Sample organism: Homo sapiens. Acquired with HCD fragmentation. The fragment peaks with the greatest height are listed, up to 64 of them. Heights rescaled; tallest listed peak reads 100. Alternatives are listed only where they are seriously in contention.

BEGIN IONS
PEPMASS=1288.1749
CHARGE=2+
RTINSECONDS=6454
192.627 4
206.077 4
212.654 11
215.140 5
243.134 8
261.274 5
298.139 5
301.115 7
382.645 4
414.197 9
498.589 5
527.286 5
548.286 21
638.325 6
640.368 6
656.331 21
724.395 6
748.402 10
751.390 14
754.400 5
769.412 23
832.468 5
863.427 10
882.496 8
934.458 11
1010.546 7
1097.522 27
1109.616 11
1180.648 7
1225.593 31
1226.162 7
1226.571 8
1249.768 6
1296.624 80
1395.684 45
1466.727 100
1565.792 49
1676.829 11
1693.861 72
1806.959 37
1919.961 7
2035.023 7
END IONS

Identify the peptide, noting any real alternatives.
LEIGQDLIQVAVAQYADTVRPEF (confident, 99%)

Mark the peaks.
215.140 is a2, 243.134 is b2, 301.115 is int(GQD), 414.197 is int(IGQD), 548.286 is y4, 638.325 is b6-H2O, 656.331 is b6, 748.402 is y6, 751.390 is b7-H2O, 769.412 is b7, 863.427 is y7, 882.496 is b8, 934.458 is y8, 1010.546 is b9, 1097.522 is y9, 1109.616 is b10, 1180.648 is b11, 1225.593 is y10, 1296.624 is y11, 1395.684 is y12, 1466.727 is y13, 1565.792 is y14, 1676.829 is y15-NH3, 1693.861 is y15, 1806.959 is y16, 2035.023 is y18

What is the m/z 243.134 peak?
m/z: 243.134 | Ion: b2 | Description: the first 2 residues (LE), charge 1+

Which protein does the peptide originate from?
Collagen alpha-3(VI) chain (COL6A3, P12111), residues 475 to 497.

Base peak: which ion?
The peak at m/z 1466.727 comes from y13, that is, the last 13 residues (AVAQYADTVRPEF), charge 1+.

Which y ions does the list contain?
y4, y6, y7, y8, y9, y10, y11, y12, y13, y14, y15, y16 and y18.